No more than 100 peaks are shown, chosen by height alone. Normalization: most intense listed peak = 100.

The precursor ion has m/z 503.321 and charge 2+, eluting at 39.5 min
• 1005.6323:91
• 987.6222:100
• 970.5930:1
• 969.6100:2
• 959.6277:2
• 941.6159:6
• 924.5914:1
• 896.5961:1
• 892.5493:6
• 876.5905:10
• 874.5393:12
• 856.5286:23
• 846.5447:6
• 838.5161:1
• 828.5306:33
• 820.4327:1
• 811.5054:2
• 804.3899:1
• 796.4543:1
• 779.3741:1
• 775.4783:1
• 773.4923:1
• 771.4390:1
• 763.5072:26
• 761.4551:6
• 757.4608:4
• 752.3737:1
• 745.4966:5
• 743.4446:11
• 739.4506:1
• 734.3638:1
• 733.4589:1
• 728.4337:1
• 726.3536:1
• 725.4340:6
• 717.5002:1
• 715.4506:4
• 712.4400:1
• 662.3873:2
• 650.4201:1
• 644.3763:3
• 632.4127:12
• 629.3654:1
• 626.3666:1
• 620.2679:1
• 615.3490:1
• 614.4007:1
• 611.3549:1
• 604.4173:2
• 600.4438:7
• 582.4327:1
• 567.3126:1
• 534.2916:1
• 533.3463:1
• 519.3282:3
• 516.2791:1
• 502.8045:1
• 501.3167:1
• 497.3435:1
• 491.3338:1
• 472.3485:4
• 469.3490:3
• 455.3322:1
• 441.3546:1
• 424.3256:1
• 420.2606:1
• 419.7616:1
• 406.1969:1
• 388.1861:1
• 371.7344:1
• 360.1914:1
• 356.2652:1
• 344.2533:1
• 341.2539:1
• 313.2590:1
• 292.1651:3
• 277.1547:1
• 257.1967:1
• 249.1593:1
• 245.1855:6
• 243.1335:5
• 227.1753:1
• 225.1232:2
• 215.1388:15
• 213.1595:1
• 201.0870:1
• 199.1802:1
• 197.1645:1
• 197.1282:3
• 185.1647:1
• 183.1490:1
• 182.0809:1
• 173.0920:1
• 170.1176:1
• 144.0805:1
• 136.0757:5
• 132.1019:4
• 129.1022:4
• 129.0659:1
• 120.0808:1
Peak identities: {"132.1019": "y1", "136.0757": "imm Y", "215.1388": "a2", "225.1232": "b2-18", "227.1753": "y2-18", "243.1335": "b2", "245.1855": "y2", "341.2539": "internal-KVL", "344.2533": "y3", "356.2652": "internal-KKV", "388.1861": "b3-18", "406.1969": "b3", "420.2606": "internal-YKK", "469.3490": "internal-KKVL", "472.3485": "y4", "516.2791": "b4-18", "519.3282": "internal-YKKV", "533.3463": "internal-LYKK", "534.2916": "b4", "600.4438": "y5", "644.3763": "b5-18", "662.3873": "b5", "733.4589": "a6", "743.4446": "b6-18", "761.4551": "b6", "763.5072": "y6", "846.5447": "a7", "856.5286": "b7-18", "874.5393": "b7", "876.5905": "y7", "1005.6323": "precursor"}
Peptide candidates: {"ELYKKVLL": "secure, 99%"}
Modifications: none; Monoisotopic mass: 1004.6270 Da; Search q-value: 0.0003; Organism: Homo sapiens; Measured neutral mass: 1004.627 Da

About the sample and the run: The sample comes from Homo sapiens. Cells lysed, HLA-I complexes immunoprecipitated with W6/32, peptides acid-eluted, RP-HPLC fractionated (odd/even pools without beta2-microglobulin), label-free LC-MS/MS on Orbitrap Fusion Lumos with de novo sequencing. The sample: strain: C8166; material: T cell line cells; treatment: uninfected; extract: HLA class I-bound peptides (W6/32 immunoprecipitation). These are peptides measured without any protease digest. Acquired on Orbitrap Fusion Lumos.